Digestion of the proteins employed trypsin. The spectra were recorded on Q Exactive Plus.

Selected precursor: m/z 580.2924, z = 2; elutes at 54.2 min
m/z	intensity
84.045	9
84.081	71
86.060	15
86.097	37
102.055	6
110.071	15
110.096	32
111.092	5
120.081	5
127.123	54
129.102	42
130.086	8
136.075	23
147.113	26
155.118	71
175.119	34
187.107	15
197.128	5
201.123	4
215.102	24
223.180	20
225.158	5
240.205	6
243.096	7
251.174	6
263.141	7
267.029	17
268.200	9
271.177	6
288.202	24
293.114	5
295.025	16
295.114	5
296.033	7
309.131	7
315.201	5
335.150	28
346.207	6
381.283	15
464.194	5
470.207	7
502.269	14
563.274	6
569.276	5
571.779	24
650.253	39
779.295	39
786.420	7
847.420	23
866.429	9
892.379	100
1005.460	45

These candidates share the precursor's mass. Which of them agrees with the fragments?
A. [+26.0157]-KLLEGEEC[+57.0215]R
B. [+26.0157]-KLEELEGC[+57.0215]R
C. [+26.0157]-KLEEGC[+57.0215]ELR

A - [+26.0157]-KLLEGEEC[+57.0215]R.

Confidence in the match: high
Assigned peaks:
- imm(E-H2O), 84.05
- imm(K-NH3), 84.08
- imm(L/I), 86.10
- imm(E), 102.06
- a1, 127.12
- b1, 155.12
- y1, 175.12
- a2, 240.21
- b2-NH3, 251.17
- b2, 268.20
- y2, 335.15
- b3, 381.28
- y3, 464.19
- parent-NH3(2+), 571.78
- y5, 650.25
- y6, 779.30
- y7, 892.38
- y8, 1005.46